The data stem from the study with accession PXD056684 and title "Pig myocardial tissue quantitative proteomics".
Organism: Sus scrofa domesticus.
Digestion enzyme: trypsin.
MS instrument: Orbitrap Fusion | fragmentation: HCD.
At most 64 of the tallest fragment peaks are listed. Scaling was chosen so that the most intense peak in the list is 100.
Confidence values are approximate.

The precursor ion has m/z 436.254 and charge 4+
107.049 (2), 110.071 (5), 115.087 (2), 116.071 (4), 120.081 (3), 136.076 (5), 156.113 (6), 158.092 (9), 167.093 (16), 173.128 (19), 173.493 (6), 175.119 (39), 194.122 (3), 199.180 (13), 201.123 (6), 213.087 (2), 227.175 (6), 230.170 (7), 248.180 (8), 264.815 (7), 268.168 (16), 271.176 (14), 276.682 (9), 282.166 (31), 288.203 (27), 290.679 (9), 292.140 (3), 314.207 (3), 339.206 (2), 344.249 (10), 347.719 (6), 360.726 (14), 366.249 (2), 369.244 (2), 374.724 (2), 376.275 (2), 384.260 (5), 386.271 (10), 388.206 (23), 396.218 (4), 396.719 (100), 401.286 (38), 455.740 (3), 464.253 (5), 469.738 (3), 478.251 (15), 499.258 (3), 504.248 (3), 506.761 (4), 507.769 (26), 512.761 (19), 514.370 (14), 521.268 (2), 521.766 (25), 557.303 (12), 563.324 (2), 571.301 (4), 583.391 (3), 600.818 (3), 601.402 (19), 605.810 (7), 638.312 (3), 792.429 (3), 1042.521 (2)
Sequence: [TMT6plex]-RH[Carbamidomethyl]PDYSVSLLLR (fairly confident, 90%)
Modified residues: a TMT 6/10/11-plex tag on the N-terminus and carbamidomethylation on H2
Molecular formula: C75[13C]4H129N22[15N]O21
Backbone bonds with an ion: 11 of 11
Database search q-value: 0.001
Ion assignments:
H immonium	110.071
Y immonium	136.076
y1-NH3	158.092
int SL-CO	173.128
y1	175.119
b2+++	194.122
int LL-CO	199.180
int SL	201.123
int PD	213.087
int LL	227.175
whole tag	230.170
b4+++	264.815
y2-NH3	271.176
b2-NH3++	282.166
y2	288.203
b2++	290.679
int H[Carbamidomethyl]P	292.140
int SLL	314.207
b3++	339.206
y3-NH3	384.260
b1	386.271
b4-NH3++	388.206
b4++	396.719
y3	401.286
b5-NH3++	469.738
b5++	478.251
b6-H2O++	512.761
y4	514.370
b6++	521.766
b2-NH3	563.324
b7++	571.301
y5-H2O	583.391
y5	601.402
b8-H2O++	605.810
b4	792.429
b6	1042.521